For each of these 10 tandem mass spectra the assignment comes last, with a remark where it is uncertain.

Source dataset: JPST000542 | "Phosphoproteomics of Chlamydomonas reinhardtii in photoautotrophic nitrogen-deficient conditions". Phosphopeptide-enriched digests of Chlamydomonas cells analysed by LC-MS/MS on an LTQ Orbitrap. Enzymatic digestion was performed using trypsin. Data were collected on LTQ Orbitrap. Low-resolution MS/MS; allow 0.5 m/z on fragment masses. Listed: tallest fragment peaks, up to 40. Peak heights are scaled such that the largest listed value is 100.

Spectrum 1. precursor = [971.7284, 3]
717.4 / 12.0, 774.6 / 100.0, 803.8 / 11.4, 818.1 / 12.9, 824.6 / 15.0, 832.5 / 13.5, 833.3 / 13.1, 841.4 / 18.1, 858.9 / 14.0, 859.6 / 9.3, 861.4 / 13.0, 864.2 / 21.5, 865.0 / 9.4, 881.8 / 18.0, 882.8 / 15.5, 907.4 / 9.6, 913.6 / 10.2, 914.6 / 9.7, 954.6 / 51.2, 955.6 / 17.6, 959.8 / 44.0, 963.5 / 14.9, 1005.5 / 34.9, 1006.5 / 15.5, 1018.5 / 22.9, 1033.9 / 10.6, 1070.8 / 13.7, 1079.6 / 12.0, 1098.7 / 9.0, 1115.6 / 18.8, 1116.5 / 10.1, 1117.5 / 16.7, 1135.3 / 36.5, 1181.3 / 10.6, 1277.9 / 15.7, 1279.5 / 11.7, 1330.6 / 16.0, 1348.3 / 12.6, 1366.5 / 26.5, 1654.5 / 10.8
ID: DDTVM(ox)SHSVFGSSPM(ox)AVQGSSGYDS(ph)PR (tentative) or DDTVM(ox)SHSVFGSSPM(ox)AVQGSS(ph)GYDSPR (doubtful) or DDTVM(ox)SHSVFGSSPM(ox)AVQGS(ph)SGYDSPR (doubtful)
The site of the modification is ambiguous.
Peak labels (best match):
| m/z | ion |
|---|---|
| 717.4 | y5 |
| 774.6 | y14²⁺ or y6 |
| 818.1 | y15²⁺ |
| 832.5 | b16-H2O²⁺ |
| 841.4 | b16²⁺ |
| 861.4 | y7 or y16²⁺ |
| 907.4 | y9-H3PO4 |
| 954.6 | y18-H2O²⁺ or b18²⁺ |
| 963.5 | y18²⁺ |
| 1005.5 | y9 |
| 1006.5 | y9 M+1 |
| 1070.8 | b21²⁺ |
| 1117.5 | b10-H2O |
| 1135.3 | b10 |
| 1279.5 | b12 |
| 1366.5 | b13 |

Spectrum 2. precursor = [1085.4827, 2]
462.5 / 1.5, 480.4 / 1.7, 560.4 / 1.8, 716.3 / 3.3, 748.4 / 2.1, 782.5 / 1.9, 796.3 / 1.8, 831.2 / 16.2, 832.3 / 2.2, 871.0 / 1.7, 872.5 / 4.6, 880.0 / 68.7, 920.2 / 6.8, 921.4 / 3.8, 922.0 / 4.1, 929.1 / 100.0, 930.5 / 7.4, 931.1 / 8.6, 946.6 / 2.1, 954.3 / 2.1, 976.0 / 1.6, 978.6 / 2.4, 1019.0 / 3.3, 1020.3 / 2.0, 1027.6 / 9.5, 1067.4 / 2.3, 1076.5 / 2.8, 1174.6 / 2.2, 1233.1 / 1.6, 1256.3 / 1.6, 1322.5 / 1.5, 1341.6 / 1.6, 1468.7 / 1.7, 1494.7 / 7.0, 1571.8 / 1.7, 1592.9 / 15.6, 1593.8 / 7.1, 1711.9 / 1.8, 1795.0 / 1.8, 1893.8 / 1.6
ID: VLTPS(ph)PPGS(ph)IDDDDVLELK (leaning) or VLT(ph)PSPPGS(ph)IDDDDVLELK (doubtful)
The site of the modification is ambiguous.
Peak labels (best match):
| m/z | ion |
|---|---|
| 480.4 | b5-H3PO4 |
| 716.3 | y6 |
| 831.2 | y7 or y15-H3PO4²⁺ |
| 880.0 | y16-H3PO4²⁺ |
| 929.1 | y16²⁺ |
| 930.5 | y17-H3PO4²⁺ |
| 946.6 | y8 |
| 978.6 | b9-H2O |
| 1076.5 | parent-H2O²⁺ |
| 1174.6 | y10 |
| 1494.7 | y14-H3PO4 |
| 1592.9 | y14 |
| 1593.8 | y14 M+1 |

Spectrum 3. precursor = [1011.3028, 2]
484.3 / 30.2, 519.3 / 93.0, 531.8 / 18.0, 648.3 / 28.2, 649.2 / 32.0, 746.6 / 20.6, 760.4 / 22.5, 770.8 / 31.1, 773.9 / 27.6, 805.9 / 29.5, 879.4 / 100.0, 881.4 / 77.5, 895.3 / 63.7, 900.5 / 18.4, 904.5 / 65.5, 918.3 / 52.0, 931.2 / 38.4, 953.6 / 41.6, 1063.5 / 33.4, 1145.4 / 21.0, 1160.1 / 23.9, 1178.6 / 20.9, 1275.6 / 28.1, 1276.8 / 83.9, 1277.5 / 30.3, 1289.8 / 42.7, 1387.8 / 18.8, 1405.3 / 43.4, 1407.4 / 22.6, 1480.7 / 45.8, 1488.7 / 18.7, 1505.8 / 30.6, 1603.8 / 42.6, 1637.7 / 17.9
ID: S(ph)AGASYES(ph)DDDDDDM(ox)PR (leaning) or SAGAS(ph)YES(ph)DDDDDDM(ox)PR (doubtful)
The site of the modification is ambiguous.
Peak labels (best match):
| m/z | ion |
|---|---|
| 519.3 | b6-H3PO4 |
| 648.3 | b7-H3PO4 |
| 649.2 | y5 |
| 879.4 | y7 |
| 895.3 | b8-H2O |
| 1178.6 | y10-H3PO4 |
| 1275.6 | b12-H3PO4 |
| 1405.3 | y11 |
| 1488.7 | b13 |

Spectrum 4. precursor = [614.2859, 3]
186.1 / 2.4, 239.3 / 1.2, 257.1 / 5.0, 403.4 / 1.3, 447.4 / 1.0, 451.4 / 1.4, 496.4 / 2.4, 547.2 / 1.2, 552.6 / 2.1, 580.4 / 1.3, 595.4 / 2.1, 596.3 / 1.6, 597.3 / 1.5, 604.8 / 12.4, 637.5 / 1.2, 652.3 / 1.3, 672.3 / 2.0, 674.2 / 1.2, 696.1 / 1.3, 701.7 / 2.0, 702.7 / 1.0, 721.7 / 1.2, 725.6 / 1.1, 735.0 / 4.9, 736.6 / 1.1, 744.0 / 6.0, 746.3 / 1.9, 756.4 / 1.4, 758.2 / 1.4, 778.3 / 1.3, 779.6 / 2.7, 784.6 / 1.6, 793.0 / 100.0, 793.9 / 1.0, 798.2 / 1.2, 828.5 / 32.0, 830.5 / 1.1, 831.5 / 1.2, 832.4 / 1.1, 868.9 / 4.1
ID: NAAPIAGMHFY(ph)GSSLPK (tentative) or NAAPIAGMHFYGSS(ph)LPK (doubtful) or NAAPIAGMHFYGS(ph)SLPK (doubtful)
The site of the modification is ambiguous.
Peak labels (best match):
| m/z | ion |
|---|---|
| 186.1 | b2 |
| 257.1 | b3 |
| 552.6 | y15³⁺ |
| 595.4 | b7 |
| 793.0 | y14²⁺ |
| 828.5 | y15²⁺ |

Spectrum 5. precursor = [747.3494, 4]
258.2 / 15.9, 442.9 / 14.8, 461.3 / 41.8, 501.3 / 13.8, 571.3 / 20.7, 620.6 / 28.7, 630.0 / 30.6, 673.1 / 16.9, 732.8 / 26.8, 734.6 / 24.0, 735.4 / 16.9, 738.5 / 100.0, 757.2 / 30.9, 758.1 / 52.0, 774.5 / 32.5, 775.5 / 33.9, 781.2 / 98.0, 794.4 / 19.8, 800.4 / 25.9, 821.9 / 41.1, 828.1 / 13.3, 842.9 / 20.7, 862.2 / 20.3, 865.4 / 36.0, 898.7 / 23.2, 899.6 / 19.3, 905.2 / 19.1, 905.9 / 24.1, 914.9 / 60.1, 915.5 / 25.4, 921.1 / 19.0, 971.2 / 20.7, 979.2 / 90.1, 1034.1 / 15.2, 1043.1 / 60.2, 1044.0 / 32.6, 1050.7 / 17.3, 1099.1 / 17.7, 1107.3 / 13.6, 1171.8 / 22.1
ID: KPLAGFEEEQEQQQGQEQQQGQGEQK (fairly confident)
Formula: C123H192N38O49
Share of listed intensity explained: 43%
Peak labels:
| m/z | ion |
|---|---|
| 258.2 | y2-NH3 |
| 461.3 | y4 |
| 501.3 | b9²⁺ |
| 571.3 | y5-H2O |
| 630.0 | b11²⁺ |
| 673.1 | y12²⁺ |
| 758.1 | b13²⁺ |
| 774.5 | y7 |
| 821.9 | b14²⁺ |
| 865.4 | y15²⁺ |
| 914.9 | b16²⁺ |
| 979.2 | b17²⁺ |
| 1034.1 | b18-H2O²⁺ |
| 1043.1 | b18²⁺ |
| 1107.3 | b19²⁺ |

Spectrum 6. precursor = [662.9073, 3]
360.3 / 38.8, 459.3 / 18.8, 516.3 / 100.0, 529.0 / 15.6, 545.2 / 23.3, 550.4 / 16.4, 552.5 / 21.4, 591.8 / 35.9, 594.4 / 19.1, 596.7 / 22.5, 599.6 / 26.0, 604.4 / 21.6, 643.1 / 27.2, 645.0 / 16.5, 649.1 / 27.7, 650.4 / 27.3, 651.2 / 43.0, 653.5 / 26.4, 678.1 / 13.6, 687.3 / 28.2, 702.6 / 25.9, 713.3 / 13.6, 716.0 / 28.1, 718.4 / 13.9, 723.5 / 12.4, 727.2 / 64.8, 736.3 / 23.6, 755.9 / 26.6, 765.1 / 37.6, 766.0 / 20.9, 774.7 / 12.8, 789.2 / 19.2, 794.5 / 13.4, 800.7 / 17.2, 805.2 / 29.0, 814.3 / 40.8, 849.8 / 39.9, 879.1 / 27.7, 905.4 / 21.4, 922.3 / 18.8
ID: HETS(ph)SM(ox)S(ph)DFSWGVANR (doubtful) or HETSS(ph)M(ox)S(ph)DFSWGVANR (doubtful) or HET(ph)SSM(ox)S(ph)DFSWGVANR (doubtful)
The site of the modification is ambiguous.
Peak labels (best match):
| m/z | ion |
|---|---|
| 360.3 | y3 |
| 459.3 | y4 |
| 516.3 | y5 |
| 594.4 | b10-H3PO4²⁺ |
| 599.6 | b9²⁺ |
| 643.1 | b10²⁺ |
| 687.3 | b11-H3PO4²⁺ |
| 702.6 | y6 |
| 716.0 | b12-H3PO4²⁺ |
| 727.2 | y12²⁺ or b11-H2O²⁺ |
| 736.3 | b11²⁺ |
| 755.9 | b12-H2O²⁺ |
| 765.1 | b12²⁺ |
| 789.2 | y7 |
| 814.3 | b13²⁺ |
| 849.8 | b14²⁺ |

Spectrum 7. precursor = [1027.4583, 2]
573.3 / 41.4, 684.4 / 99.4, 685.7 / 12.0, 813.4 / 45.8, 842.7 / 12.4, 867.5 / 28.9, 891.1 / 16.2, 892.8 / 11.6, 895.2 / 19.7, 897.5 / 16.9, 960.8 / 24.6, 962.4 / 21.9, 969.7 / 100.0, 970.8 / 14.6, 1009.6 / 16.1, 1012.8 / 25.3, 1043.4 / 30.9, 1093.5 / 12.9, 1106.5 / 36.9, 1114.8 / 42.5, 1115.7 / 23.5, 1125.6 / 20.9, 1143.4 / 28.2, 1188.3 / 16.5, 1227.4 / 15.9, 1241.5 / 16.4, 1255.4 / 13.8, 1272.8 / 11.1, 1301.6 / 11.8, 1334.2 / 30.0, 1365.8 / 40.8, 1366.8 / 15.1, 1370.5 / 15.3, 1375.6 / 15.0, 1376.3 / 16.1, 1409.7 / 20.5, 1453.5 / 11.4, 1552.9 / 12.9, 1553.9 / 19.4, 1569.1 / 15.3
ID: GFPEAASS(ph)LADDEPEGLLR (tentative) or GFPEAAS(ph)SLADDEPEGLLR (doubtful)
The site of the modification is ambiguous.
Peak labels (best match):
| m/z | ion |
|---|---|
| 573.3 | b6 |
| 684.4 | y6 |
| 813.4 | y7 |
| 1043.4 | y9 |
| 1114.8 | y10 |
| 1115.7 | y10 M+1 |
| 1143.4 | b12-H3PO4 |
| 1241.5 | b12 |
| 1370.5 | b13 |

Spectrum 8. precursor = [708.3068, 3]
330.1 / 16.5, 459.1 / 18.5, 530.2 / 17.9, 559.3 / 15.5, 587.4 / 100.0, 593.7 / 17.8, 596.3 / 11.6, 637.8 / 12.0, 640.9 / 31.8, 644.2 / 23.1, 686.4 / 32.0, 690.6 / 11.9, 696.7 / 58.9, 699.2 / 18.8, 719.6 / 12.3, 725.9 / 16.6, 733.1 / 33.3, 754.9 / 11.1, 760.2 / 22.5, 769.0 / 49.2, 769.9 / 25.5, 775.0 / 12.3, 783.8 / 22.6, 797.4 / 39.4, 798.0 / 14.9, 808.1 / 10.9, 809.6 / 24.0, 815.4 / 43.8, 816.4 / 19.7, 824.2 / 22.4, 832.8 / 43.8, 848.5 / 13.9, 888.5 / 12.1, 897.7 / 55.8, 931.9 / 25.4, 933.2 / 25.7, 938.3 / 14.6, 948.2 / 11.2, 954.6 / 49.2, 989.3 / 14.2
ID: (ac)-SEAEAETQS(ph)GPVEVPDIDK (confident)
Formula: C85H136N21O40P
Share of listed intensity explained: 54%
Peak labels:
| m/z | ion |
|---|---|
| 330.1 | b3 |
| 459.1 | b4 |
| 530.2 | b5 |
| 587.4 | y5 |
| 596.3 | b11-H2O²⁺ |
| 686.4 | y6 |
| 733.1 | y13²⁺ |
| 760.2 | b7 |
| 769.0 | b14²⁺ |
| 797.4 | y14²⁺ |
| 815.4 | y7 |
| 816.4 | y7 M+1 |
| 832.8 | y15²⁺ |
| 848.5 | y16-H3PO4²⁺ |
| 888.5 | b8 or y16-H2O²⁺ |
| 897.7 | y16²⁺ |
| 933.2 | y17²⁺ |

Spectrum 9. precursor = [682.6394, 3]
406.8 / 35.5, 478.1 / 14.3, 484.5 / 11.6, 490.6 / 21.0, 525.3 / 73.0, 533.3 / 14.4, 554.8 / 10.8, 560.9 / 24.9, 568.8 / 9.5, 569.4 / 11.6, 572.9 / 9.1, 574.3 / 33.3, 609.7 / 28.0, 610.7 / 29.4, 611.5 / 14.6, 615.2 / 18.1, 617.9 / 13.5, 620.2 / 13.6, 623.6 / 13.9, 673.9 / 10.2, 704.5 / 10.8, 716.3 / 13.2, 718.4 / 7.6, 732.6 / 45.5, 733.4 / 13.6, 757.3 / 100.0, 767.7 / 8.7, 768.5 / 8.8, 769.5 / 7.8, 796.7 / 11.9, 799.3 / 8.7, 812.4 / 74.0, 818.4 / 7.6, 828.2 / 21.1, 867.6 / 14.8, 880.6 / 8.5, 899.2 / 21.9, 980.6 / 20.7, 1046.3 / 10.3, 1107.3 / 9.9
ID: VDAEEAAAAAS(ph)PAPAAAEEPK (confident)
Formula: C83H133N22O36P
Share of listed intensity explained: 56%
Peak labels:
| m/z | ion |
|---|---|
| 406.8 | y8²⁺ |
| 490.6 | y10²⁺ |
| 533.3 | b12-H3PO4²⁺ |
| 560.9 | y12-H3PO4²⁺ |
| 568.8 | b13-H3PO4²⁺ |
| 574.3 | y11²⁺ |
| 609.7 | y12²⁺ |
| 615.2 | b6 |
| 617.9 | b13²⁺ |
| 716.3 | y15²⁺ |
| 757.3 | b8 |
| 812.4 | y8 |
| 828.2 | b9 |
| 867.6 | y19-H3PO4²⁺ |
| 899.2 | b10 |
| 980.6 | y10 |

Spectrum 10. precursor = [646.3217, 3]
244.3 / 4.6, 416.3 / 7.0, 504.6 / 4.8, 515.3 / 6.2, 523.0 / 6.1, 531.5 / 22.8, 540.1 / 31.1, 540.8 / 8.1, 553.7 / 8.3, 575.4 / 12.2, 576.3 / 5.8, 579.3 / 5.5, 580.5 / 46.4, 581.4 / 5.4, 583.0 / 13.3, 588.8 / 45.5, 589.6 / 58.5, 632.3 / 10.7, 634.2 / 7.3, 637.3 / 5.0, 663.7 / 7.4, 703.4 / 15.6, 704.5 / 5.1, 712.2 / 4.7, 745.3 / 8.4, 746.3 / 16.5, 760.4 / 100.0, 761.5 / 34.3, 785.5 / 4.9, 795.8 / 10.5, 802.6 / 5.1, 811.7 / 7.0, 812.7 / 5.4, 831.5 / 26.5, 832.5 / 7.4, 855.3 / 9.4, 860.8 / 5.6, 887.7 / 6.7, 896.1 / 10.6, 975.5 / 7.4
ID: LDS(ph)RPSGLSLAGADWIAK (tentative) or LDSRPS(ph)GLSLAGADWIAK (doubtful) or LDSRPSGLS(ph)LAGADWIAK (doubtful)
The site of the modification is ambiguous.
Peak labels (best match):
| m/z | ion |
|---|---|
| 416.3 | y8²⁺ |
| 504.6 | b10-H3PO4²⁺ |
| 540.1 | b11-H3PO4²⁺ |
| 553.7 | b10²⁺ |
| 580.5 | b11-H2O²⁺ |
| 589.6 | b11²⁺ |
| 632.3 | y5 |
| 703.4 | y6 |
| 704.5 | y6 M+1 |
| 760.4 | y7 |
| 761.5 | y7 M+1 |
| 811.7 | b16-H3PO4²⁺ |
| 831.5 | y8 |
| 832.5 | y8 M+1 |
| 855.3 | y16²⁺ |
| 860.8 | b16²⁺ |
| 896.1 | b17²⁺ |
| 975.5 | b9-H2O |